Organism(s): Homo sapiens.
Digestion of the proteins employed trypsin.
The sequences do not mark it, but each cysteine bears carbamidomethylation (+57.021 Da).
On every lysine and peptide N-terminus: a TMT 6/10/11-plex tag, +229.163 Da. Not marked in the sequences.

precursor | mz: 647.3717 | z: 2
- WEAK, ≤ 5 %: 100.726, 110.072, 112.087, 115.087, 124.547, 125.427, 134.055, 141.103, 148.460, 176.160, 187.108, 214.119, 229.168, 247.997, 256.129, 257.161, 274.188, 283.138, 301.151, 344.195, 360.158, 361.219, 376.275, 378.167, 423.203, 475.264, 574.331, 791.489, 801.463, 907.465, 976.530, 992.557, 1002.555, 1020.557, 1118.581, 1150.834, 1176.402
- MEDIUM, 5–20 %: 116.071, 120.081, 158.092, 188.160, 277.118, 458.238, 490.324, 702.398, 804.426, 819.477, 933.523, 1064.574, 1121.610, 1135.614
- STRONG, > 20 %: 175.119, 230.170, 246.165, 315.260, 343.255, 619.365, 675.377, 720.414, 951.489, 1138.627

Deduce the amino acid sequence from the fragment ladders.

The neutral mass calculated from the precursor m/z 647.3717 and charge 2+ is 1292.729 Da.

The y ladder begins at 19.018 (water plus a proton) and is read from the C-terminus:
y1 175.119: +156.101 = R
y2 274.188: +99.069 = V
y3 361.219: +87.031 = S
y4 475.264: +114.045 = N
y5 574.331: +99.067 = V
y6 675.377: +101.046 = T
y7 804.426: +129.049 = E
y8 951.489: +147.063 = F
Gap from the last y ion to MH+: 342.25 = L/I with the terminal +229.16

Series: b; read from: N-terminus; start: a proton (1.007):
b1 343.255: +342.248 = L/I with the terminal +229.16
b2 490.324: +147.069 = F
b3 619.365: +129.041 = E
b4 720.414: +101.049 = T
b5 819.477: +99.063 = V
b6 933.523: +114.046 = N
b7 1020.557: +87.034 = S
Between the last b ion and the whole peptide (MH+ - H2O): 255.17 = perhaps R + V (order unknown)

Spectrum assigned to IFETVNSVR (calc. 1292.729 Da). The ladders do not distinguish L from I.

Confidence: 0.99
Labelled peaks:
175.119 → y1
274.188 → y2
361.219 → y3
475.264 → y4
574.331 → y5
675.377 → y6
804.426 → y7
951.489 → y8
343.255 → b1
490.324 → b2
619.365 → b3
720.414 → b4
819.477 → b5
933.523 → b6
1020.557 → b7
158.092 → y1-NH3
257.161 → y2-NH3
344.195 → y3-NH3
458.238 → y4-NH3
702.398 → b4-H2O
801.463 → b5-H2O
315.260 → a1
791.489 → a5
992.557 → a7
187.108 → int(SV)
214.119 → int(VN)
277.118 → int(FE)
283.138 → int(VNS-H2O)
301.151 → int(VNS)
360.158 → int(FET-H2O)
378.167 → int(FET)
112.087 → immonium R-NH3
120.081 → immonium F
230.170 → cleaved tag